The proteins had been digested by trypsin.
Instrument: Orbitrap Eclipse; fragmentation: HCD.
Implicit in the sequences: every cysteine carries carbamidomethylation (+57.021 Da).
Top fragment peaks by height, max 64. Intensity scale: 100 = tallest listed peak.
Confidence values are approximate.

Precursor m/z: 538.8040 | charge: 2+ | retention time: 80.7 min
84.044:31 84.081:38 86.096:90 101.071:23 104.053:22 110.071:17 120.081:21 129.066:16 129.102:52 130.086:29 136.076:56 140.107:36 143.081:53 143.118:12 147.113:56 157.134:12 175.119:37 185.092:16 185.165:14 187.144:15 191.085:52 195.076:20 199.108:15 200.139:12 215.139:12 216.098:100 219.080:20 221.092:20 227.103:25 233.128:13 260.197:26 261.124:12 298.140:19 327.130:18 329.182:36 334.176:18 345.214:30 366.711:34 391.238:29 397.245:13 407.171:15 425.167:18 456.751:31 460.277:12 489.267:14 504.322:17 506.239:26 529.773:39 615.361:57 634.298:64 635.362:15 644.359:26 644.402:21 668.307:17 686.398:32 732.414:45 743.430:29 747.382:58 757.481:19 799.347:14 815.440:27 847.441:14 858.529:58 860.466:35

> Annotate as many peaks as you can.
y1: 147.113
y2: 260.197
y4: 460.277
y5: 644.402
y6: 757.481
y7: 858.529
b2: 219.080
y1-H2O: 129.102
y1-NH3: 130.086
b8-H2O^2: 456.751
a2: 191.085
immonium E-H2O: 84.044
immonium K-NH3: 84.081
immonium L/I: 86.096
immonium M: 104.053

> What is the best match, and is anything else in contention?
SMTLK(prop)EAIK
Est. probability: 90%
Competing matches: none found

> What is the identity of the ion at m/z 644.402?
Ion y5 is the peak at m/z 644.402: the last 5 residues (KEAIK), charge 1+.

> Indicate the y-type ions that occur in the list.
y1, y2, y4, y5, y6 and y7.